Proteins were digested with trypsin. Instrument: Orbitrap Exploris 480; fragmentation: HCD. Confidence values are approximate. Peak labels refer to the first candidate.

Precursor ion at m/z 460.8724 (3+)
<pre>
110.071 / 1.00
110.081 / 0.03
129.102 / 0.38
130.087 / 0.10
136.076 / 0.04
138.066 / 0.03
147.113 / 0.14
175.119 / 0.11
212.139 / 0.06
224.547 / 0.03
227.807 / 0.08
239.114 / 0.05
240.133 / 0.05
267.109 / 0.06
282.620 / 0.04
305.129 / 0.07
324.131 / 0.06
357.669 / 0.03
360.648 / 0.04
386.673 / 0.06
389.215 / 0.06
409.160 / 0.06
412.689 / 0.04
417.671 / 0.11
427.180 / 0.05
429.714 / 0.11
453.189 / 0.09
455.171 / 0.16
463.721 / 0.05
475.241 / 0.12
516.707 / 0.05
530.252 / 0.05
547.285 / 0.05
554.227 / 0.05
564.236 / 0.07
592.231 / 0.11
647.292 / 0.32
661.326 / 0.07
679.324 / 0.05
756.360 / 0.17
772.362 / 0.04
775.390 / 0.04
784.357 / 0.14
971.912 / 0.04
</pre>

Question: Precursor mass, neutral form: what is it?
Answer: Take the m/z, subtract 1.00728, multiply what remains by 3, and you get 1379.595 Da.

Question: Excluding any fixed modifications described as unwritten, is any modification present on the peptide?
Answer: No, there is none to report.

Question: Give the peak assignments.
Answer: 110.071 = H immonium | 129.102 = y1-H2O | 130.087 = y1-NH3 | 147.113 = y1 | 239.114 = a2 | 267.109 = b2 | 324.131 = b3 | 360.648 = b6²⁺ | 389.215 = y4 | 409.160 = b7-NH3²⁺ | 417.671 = b7²⁺ | 427.180 = a4 | 453.189 = b8²⁺ | 455.171 = b4 | 463.721 = y9²⁺ | 516.707 = b10-NH3²⁺ | 530.252 = y6-NH3 | 547.285 = y6 | 564.236 = a5 | 592.231 = b5 | 661.326 = y7 | 772.362 = y8-NH3

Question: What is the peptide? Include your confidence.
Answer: HEGMHQNASGGQK (very high, 99%)